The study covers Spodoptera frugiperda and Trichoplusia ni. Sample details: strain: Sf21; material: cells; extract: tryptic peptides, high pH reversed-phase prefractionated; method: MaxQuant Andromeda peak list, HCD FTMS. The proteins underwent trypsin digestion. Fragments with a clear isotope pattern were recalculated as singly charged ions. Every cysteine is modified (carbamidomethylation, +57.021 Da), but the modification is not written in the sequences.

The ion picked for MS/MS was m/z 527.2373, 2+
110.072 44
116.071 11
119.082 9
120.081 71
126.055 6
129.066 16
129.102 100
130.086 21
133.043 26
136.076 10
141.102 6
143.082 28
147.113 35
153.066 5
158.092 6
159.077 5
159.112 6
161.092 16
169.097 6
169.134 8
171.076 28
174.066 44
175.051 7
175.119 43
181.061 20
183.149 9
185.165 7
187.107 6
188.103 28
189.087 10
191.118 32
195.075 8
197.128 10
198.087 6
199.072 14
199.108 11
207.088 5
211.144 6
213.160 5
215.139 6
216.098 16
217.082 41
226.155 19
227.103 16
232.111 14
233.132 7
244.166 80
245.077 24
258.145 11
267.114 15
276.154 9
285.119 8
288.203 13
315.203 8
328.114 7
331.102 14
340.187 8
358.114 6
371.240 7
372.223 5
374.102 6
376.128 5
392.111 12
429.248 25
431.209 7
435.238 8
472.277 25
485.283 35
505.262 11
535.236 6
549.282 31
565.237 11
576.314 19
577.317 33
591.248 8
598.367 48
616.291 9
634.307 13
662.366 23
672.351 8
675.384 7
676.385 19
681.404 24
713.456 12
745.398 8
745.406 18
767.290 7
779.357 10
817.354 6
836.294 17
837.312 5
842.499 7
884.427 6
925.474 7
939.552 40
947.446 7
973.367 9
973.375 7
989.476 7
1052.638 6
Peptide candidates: {"DEM[+15.9949]LNM[+15.9949]IR": "probable, 90%"}
Calculated monoisotopic mass: 1052.4631 Da
Error: -2.9 ppm
Share of listed intensity explained: 20%
Bond coverage: 6 of 7
Fragment matches:
598.367	y5-CH4SO
175.119	y1
217.082	a2
485.283	y4-CH4SO
549.282	y4
245.077	b2
662.366	y5
745.406	y6-CH4SO
288.203	y2
392.111	b3
435.238	y3
328.114	b3-CH4SO
371.240	y3-CH4SO
374.102	b3-H2O
158.092	y1-NH3